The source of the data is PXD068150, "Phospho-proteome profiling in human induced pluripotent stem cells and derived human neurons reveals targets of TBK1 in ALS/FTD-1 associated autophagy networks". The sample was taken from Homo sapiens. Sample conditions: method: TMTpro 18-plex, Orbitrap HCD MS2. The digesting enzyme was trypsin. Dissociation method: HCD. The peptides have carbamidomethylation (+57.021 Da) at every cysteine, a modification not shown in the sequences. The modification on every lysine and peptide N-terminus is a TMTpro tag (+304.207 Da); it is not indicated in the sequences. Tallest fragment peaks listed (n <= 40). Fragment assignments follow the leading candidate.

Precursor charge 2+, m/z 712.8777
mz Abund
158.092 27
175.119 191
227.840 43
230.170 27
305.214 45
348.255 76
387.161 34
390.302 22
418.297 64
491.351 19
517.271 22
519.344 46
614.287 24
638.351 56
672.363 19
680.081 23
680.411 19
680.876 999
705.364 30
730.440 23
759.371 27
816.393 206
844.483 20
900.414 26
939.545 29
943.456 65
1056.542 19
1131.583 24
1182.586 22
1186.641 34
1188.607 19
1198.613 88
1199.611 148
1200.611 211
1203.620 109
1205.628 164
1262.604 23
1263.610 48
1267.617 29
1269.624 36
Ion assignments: {"175.119": "y1 +R", "517.271": "y4 +LND", "759.371": "y6 +QN", "418.297": "b1 +L", "519.344": "b2 +T", "158.092": "y1-NH3", "387.161": "y3-NH3", "614.287": "y5-NH3", "943.456": "y8-CH4SO", "730.440": "b4-CH4SO", "844.483": "b5-CH4SO", "1186.641": "b8-CH4SO", "390.302": "a1", "491.351": "a2", "680.876": "prec-CH4SO(2+)", "305.214": "whole tag"}
Likeliest peptide: LTM[+15.9949]QNLNDR (favoured) or ITM[+15.9949]QNLNDR (outside chance)
The I/L forms fit the peaks equally well.
Observed mass: 1423.741 Da